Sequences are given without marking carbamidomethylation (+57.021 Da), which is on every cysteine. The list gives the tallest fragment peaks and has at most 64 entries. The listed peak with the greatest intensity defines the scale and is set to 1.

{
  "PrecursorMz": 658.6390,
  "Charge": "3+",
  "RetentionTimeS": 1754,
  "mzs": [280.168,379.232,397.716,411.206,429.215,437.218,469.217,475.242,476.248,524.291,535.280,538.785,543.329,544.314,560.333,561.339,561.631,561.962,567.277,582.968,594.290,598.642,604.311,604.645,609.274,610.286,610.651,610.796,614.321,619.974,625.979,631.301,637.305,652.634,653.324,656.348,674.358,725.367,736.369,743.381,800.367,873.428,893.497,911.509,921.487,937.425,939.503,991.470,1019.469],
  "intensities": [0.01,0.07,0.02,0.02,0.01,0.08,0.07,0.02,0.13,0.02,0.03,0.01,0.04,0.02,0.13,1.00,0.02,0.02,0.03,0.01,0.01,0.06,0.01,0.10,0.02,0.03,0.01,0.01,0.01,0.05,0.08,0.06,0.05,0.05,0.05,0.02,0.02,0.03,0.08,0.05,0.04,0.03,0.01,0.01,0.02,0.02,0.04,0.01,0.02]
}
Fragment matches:
524.291 → y4
653.324 → y5
800.367 → y6
937.425 → y7
469.217 → y7^2
567.277 → y9^2
280.168 → b5^2
674.358 → b6
736.369 → y6-CH4SO
873.428 → y7-CH4SO
437.218 → y7-CH4SO^2
535.280 → y9-CH4SO^2
656.348 → b6-H2O
743.381 → b7-H3PO4
939.503 → b9-H3PO4
1019.469 → b9-H2O
538.785 → b10-H3PO4^2
625.979 → precursor-H3PO4^3
637.305 → precursor-CH4SO^3
652.634 → precursor-H2O^3
Sequence: EPVR(+6)ADS(ph)PVHM(ox)EQQSR(+6) (90%)
Molecular formula: C64[13C]12H125N26O31PS; Calculated monoisotopic mass: 1972.8865 Da; Share of listed intensity explained: 29%; Backbone bonds with an ion: 7 of 15; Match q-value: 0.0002; Protein's organism: Homo sapiens

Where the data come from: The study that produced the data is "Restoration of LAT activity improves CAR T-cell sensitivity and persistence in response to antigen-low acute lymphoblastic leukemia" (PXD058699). Derived from Homo sapiens. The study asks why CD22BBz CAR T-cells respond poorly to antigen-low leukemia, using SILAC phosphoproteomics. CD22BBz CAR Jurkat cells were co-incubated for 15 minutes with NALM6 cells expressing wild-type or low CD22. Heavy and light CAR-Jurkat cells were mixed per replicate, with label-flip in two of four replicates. Sample conditions: strain: Jurkat (CD22BBz CAR clone) co-incubated with NALM6; material: cells; time: 15 min co-incubation; extract: phosphopeptides (TiO2 and Fe-NTA enrichment); fraction: high pH fraction 11. Protease for the digest: trypsin. Tandem mass spectra were obtained on Q Exactive HF-X by means of HCD fragmentation.